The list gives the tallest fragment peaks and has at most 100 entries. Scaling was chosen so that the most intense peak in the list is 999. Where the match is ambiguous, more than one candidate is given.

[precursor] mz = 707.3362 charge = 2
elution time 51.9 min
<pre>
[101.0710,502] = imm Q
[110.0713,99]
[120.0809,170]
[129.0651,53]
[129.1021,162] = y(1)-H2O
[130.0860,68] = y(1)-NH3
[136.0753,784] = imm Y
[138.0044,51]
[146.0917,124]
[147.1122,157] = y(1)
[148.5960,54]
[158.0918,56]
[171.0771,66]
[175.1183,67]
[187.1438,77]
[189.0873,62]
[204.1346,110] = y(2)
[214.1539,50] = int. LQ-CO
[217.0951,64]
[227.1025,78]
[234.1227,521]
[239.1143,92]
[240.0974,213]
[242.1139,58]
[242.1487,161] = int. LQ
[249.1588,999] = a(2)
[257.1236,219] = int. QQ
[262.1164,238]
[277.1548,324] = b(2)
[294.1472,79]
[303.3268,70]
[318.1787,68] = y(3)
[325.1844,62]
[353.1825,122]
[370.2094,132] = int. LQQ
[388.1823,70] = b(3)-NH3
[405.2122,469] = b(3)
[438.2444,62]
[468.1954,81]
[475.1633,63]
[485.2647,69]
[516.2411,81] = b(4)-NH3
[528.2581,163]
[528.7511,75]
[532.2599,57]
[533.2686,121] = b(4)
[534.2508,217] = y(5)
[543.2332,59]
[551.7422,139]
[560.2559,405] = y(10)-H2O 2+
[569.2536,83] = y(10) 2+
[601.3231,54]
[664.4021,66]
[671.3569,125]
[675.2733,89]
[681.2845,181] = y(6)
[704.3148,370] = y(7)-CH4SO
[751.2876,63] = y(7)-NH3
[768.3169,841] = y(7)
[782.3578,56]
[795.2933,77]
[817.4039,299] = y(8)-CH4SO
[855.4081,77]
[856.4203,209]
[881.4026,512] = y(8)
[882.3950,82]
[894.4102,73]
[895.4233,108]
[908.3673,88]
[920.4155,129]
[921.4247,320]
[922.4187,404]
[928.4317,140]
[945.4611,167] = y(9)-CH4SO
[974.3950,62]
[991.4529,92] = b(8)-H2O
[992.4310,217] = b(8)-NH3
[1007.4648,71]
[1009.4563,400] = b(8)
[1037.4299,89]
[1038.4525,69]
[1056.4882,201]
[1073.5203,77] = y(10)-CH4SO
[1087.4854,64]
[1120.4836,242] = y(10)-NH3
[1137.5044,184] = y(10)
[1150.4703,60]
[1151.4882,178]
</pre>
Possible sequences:
- YLQQLSM[Oxidation]ESNGK (0.99)
PTMs: oxidation on M7
Monoisotopic mass: 1412.6606 Da
Bond coverage: 10 of 11
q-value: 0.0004
Species: Candida albicans
Neutral mass: 1412.658 Da
Termini: one end was not made by the enzyme
Order not fixed by the main ion series: Y1-L2

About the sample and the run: The protease used was trypsin. Fragmentation | HCD.